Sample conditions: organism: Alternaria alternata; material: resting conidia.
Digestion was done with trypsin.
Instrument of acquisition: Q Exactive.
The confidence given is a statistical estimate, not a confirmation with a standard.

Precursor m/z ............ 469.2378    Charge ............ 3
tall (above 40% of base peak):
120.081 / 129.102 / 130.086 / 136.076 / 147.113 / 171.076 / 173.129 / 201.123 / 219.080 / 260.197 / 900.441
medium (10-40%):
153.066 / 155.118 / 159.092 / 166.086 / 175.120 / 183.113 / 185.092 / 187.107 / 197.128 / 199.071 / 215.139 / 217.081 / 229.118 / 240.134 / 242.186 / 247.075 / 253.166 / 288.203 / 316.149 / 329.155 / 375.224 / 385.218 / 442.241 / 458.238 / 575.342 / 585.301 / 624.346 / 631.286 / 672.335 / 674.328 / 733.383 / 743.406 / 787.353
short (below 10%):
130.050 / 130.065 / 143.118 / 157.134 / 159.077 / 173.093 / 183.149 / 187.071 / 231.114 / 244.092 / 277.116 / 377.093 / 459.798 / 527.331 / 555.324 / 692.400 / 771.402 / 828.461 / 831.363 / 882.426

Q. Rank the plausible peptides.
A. DMLRDAESIDIK - almost certain, 99%

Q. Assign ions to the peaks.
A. 129.10 y1-18; 130.09 y1-17; 147.11 y1; 219.08 a2; 242.19 y2-18; 247.08 b2; 260.20 y2; 316.15 b5(2+); 375.22 y3; 385.22 internal LRD; 575.34 y5; 631.29 b5; 831.36 b7

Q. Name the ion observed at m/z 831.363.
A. m/z 831.363, ion b7, the first 7 residues (DMLRDAE), charge 1+.